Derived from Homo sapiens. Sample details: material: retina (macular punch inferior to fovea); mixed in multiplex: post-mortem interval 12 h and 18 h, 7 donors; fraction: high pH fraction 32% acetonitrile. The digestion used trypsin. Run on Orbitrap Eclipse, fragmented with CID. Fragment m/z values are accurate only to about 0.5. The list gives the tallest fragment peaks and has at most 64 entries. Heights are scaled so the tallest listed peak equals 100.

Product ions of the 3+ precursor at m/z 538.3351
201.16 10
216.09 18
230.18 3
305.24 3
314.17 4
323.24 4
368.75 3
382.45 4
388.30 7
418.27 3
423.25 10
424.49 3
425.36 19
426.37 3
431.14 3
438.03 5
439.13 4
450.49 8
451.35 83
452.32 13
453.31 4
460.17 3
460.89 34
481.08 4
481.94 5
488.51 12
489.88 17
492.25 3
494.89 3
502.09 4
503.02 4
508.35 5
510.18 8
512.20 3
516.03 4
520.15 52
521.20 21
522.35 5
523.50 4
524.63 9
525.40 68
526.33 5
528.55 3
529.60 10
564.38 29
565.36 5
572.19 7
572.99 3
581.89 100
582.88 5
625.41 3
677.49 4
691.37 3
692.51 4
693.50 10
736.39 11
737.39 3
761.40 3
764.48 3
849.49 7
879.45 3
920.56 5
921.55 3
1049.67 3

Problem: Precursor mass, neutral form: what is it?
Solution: 1611.983 Da = 3 × (m/z − 1.00728).

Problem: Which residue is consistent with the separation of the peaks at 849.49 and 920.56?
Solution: The gap equals 71.07 and corresponds to alanine (A), which has a residue mass of 71.04.

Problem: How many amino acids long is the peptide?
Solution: Residues: 9.

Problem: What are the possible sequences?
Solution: [TMTpro]-FQGVIAELK[TMTpro]
Certainty: 99%

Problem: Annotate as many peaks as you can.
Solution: 368.75 is b4^2; 425.36 is b5^2; 451.35 is y1; 460.89 is b6^2; 525.40 is b7^2; 564.38 is y2; 565.36 is y2 iso1; 693.50 is y3; 736.39 is b4; 737.39 is b4 iso1; 764.48 is y4; 849.49 is b5; 920.56 is b6; 921.55 is b6 iso1; 1049.67 is b7

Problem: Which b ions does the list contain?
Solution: b4, b5, b6 and b7.

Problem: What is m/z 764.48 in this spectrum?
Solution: m/z 764.48 is assigned as y4, that is, the last 4 residues (AELK), charge 1+.